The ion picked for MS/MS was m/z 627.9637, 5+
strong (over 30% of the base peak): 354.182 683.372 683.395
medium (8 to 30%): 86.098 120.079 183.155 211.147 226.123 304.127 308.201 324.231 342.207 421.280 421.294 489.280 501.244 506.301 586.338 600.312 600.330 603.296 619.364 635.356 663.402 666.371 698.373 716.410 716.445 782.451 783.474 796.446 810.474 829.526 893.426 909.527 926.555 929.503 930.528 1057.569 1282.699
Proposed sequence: FSSAPLIPLPTPPIIPVLPQQFVPPTNVR (confidence 90%)
Mods: none | Molecular formula: C151H239N35O37 | Precursor mass error: -2.4 ppm | Explained intensity: 44% | Bonds covered: 10 of 28 | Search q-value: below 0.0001 | Measured neutral mass: 3134.782 Da | Residues whose order the peaks leave open: F1-I7, P8-P13, P16-L18, P19-Q20, T26-R29
Assigned peaks: 86.098 = imm L/I; 120.079 = imm F; 304.127 = b3-H2O; 421.280 = PLIP internal; 489.280 = y4; 501.244 = PQQF internal; 586.338 = y5; 600.312 = PQQFV internal; 683.372 = y6; 698.373 = b7-H2O; 716.410 = b7; 782.451 = y7; 796.446 = y14++; 909.527 = y16++; 929.503 = y8; 1057.569 = y9; 1282.699 = y11

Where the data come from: organism=Homo sapiens. Shotgun proteome profiling of a human induced pluripotent stem cell line using a long monolithic silica C18 column without prefractionation. Replicate injections were measured to build a protein database; no experimental comparison is designed. Experimental condition: material: induced pluripotent stem cells; strain: 32R1-P32. Proteins were cut into peptides with trypsin. For these measurements the instrument was TripleTOF 5600.